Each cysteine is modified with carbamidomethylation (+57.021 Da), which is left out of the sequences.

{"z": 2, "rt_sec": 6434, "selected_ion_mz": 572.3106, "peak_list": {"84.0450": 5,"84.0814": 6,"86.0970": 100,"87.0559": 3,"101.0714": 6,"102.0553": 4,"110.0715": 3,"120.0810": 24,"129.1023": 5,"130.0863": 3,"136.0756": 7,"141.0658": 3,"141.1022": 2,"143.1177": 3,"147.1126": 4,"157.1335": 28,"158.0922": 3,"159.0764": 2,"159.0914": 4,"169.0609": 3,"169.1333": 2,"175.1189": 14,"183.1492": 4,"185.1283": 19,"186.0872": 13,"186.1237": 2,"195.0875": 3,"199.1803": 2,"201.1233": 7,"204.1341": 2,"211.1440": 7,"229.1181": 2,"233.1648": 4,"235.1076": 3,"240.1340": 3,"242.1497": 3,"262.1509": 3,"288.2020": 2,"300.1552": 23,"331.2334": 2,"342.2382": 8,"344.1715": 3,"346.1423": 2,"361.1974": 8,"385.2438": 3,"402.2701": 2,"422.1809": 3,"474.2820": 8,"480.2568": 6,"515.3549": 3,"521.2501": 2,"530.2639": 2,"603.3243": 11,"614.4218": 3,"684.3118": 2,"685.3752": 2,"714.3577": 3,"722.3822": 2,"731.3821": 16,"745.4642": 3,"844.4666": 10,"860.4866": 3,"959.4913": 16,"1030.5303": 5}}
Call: LADLQELWR, probability 99%
Measured neutral mass: 1142.607 Da
Fragment ions:
* 84.0450 = imm E-18
* 86.0970 = imm L/I
* 101.0714 = imm Q
* 102.0553 = imm E
* 157.1335 = a2
* 158.0922 = y1-17
* 159.0914 = imm W
* 175.1189 = y1
* 185.1283 = b2
* 201.1233 = int(DL-28)
* 229.1181 = int(DL)
* 242.1497 = int(LQ)
* 300.1552 = b3
* 344.1715 = y2-17
* 361.1974 = y2
* 474.2820 = y3
* 603.3243 = y4
* 714.3577 = y5-17
* 731.3821 = y5
* 844.4666 = y6
* 959.4913 = y7
* 1030.5303 = y8
Another precursor seems to contribute: ANVDMVLAALK, 2+, precursor 572.82. Ions: y1 147.1126, b2 186.0872, y3 331.2334, y4 402.2701, y5 515.3549, y6 614.4218, y7 745.4642, y8 860.4866

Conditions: Source species: Dicentrarchus labrax. Recorded for this sample: material: liver; time: 85 days of feeding. Proteolysis: trypsin. Instrument of acquisition: Q Exactive.